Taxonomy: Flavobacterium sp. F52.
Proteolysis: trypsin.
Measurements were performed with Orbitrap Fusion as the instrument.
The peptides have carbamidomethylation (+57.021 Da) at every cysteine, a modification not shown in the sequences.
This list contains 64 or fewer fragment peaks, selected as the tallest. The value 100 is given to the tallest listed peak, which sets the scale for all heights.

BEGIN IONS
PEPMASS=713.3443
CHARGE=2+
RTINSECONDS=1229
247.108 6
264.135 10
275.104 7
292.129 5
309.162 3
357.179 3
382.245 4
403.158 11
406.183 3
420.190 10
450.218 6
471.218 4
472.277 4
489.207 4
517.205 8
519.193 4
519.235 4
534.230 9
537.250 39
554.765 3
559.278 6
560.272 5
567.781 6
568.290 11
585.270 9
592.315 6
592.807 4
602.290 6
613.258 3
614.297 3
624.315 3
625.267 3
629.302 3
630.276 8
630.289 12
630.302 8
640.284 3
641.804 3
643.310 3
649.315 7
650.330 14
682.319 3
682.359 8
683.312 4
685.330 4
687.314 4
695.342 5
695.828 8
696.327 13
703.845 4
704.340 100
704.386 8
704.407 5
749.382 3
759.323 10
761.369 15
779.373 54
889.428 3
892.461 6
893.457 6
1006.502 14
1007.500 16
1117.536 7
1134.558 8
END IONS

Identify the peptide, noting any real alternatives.
1. QYQNIEISDSTK (99%)

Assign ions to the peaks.
704.340 = p-H2O^2+ | 779.373 = y7 | 537.250 = y5 | 1007.500 = y9 isotope | 761.369 = y7-H2O | 650.330 = y6 | 1006.502 = y9 | 630.289 = b5-NH3 | 403.158 = b3-NH3 | 420.190 = b3 | 759.323 = b6-NH3 | 264.135 = a2 | 534.230 = b4 | 517.205 = b4-NH3 | 1134.558 = y10 | 275.104 = b2-NH3 | 1117.536 = y10-NH3 | 649.315 = y11^2+ | 559.278 = y10-NH3^2+ | 450.218 = y4 | 893.457 = y8 isotope | 892.461 = y8 | 567.781 = y10^2+ | 292.129 = b2 | 519.235 = y5-H2O | 629.302 = b5-H2O | 889.428 = b7